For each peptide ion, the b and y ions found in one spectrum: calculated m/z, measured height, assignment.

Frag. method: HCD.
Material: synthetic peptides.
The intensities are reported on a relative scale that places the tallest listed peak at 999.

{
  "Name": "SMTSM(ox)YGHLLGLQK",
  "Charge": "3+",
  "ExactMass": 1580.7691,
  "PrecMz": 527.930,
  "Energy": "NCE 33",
  "peak_list": {"682.356": [999, "y_12 2+"], "147.113": [589, "y_1"], "631.832": [480, "y_11 2+"], "219.080": [470, "b_2"], "445.277": [400, "y_4"], "588.316": [370, "y_10 2+"], "558.361": [340, "y_5"], "865.525": [320, "y_8"], "671.445": [290, "y_6"], "1028.589": [230, "y_9"], "275.171": [180, "y_2"], "514.798": [160, "y_9 2+"], "808.504": [150, "y_7"], "747.876": [120, "y_13 2+"], "404.756": [90, "y_7 2+"], "320.127": [80, "b_3"], "388.255": [70, "y_3"], "433.266": [70, "y_8 2+"], "1175.624": [40, "y_10"]}
}

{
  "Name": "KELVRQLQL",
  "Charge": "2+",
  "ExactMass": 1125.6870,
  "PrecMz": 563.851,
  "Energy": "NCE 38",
  "peak_list": {"869.557": [999, "y_7"], "998.599": [889, "y_8"], "756.473": [539, "y_6"], "867.541": [220, "b_7"], "657.404": [200, "y_5"], "132.102": [150, "y_1"], "498.303": [150, "b_8 2+"], "754.457": [120, "b_6"], "258.145": [110, "b_2"], "434.274": [90, "b_7 2+"], "260.160": [60, "y_2"]}
}

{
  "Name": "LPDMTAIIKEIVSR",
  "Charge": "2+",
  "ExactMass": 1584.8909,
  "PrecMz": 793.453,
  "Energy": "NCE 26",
  "peak_list": {"736.911": [999, "y_13 2+"], "630.871": [400, "y_11 2+"], "844.525": [400, "y_7"], "688.384": [200, "y_12 2+"], "731.441": [200, "y_6"], "742.380": [200, "b_7"], "957.609": [200, "y_8"], "1028.646": [200, "y_9"], "1129.694": [200, "y_10"]}
}

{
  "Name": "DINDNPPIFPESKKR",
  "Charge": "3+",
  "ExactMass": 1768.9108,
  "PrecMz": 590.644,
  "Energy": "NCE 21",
  "peak_list": {"771.407": [999, "y_13 2+"], "599.851": [829, "y_10 2+"], "656.872": [290, "y_11 2+"], "714.386": [270, "y_12 2+"], "229.118": [220, "b_2"], "572.231": [90, "b_5"], "458.188": [70, "b_4"], "343.161": [60, "b_3"], "551.324": [60, "y_9 2+"], "372.722": [50, "y_6 2+"], "446.256": [40, "y_7 2+"], "744.436": [20, "y_6"]}
}